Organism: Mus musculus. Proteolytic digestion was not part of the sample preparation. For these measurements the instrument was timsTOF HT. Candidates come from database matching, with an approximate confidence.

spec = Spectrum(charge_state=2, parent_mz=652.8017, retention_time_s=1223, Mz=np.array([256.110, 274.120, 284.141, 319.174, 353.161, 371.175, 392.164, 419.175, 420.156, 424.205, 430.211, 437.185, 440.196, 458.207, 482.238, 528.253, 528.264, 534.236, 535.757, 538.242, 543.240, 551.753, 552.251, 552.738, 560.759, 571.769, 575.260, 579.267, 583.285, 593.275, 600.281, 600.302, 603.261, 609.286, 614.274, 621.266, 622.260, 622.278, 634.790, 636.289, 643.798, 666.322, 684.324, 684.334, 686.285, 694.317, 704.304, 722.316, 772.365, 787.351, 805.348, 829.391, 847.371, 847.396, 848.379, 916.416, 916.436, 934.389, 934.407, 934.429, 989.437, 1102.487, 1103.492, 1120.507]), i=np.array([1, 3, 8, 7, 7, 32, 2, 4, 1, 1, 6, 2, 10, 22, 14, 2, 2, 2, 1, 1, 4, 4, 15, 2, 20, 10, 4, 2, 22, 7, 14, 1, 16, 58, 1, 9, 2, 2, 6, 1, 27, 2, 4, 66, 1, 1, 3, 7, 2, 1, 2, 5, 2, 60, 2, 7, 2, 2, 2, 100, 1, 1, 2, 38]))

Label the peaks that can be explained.
319.174  y3 +RGS
482.238  y4 +Y
583.285  y5 +T
684.334  y6 +T
847.396  y7 +Y
424.205  y7++
934.429  y8 +S
1120.507  y9 +W
560.759  y9++
609.286  y10++ +P
371.175  b3 +SPW
458.207  b4 +S
621.266  b5 +Y
722.316  b6 +T
571.769  b9++ +TYR
600.281  b10++ +G
666.322  y6-H2O
829.391  y7-H2O
916.416  y8-H2O
1103.492  y9-NH3
551.753  y9-H2O++
552.251  y9-NH3++
353.161  b3-H2O
440.196  b4-H2O
603.261  b5-H2O
704.304  b6-H2O
805.348  b7-H2O
430.211  a4
593.275  a5
643.798  precursor-H2O++
256.110  int(WS-H2O)
274.120  int(WS)
284.141  int(PW)
419.175  int(WSY-H2O)
437.185  int(WSY)
534.236  int(PWSY)

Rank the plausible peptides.
SPWSYTTYRGS (prob. 0.99)

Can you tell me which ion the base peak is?
m/z 934.429 is y8: the last 8 residues (SYTTYRGS), charge 1+.

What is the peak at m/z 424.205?
m/z: 424.205 | Ion: y7++ | Description: the last 7 residues (YTTYRGS), charge 2+

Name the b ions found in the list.
b3, b4, b5, b6, b9 and b10.

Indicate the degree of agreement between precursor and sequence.
Against the calculated m/z of 652.7989, the error is +4.2 ppm.